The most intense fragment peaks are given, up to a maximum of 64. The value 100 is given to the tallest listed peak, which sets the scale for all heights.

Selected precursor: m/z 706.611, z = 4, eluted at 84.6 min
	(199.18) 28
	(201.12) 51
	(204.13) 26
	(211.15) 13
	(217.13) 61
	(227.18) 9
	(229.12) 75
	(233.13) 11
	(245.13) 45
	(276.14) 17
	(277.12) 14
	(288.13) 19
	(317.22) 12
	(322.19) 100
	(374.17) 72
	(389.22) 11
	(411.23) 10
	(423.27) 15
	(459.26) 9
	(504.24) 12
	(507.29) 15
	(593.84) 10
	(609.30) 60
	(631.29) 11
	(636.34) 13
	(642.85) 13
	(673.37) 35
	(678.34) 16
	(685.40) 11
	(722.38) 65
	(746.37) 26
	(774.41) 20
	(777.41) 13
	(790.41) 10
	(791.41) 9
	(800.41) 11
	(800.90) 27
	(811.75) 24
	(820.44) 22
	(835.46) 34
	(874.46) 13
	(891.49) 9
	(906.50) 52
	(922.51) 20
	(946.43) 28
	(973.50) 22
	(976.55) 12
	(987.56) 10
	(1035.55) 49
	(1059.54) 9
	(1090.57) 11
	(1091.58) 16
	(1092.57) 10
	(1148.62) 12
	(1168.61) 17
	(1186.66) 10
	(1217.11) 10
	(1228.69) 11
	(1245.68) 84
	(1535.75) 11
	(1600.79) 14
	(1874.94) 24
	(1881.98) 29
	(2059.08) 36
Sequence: LDYPFEIAFKPQHM(ox)GNVLAEW(kyn)LGK
Estimated probability: 0.40
Measured neutral mass: 2822.415 Da
Annotated peaks:
201.12,a2
204.13,y2
229.12,b2
317.22,y3
374.17,b3-H2O
504.24,int. LAEW(kyn)
507.29,y4
636.34,y5
678.34,y23++++
791.41,y14-H2O++
800.41,y14++
820.44,y7
973.50,y17++
1874.94,y16
2059.08,y18

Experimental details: The biological source of the sample is Sordaria macrospora. Sample details: strain: R19027 (wild type); genotype: wild type; genome: PRJNA391581; material: mycelium; time: 7 days; medium: BMM liquid medium; method: trypsin digestion, pH 8. The proteins had been digested by trypsin.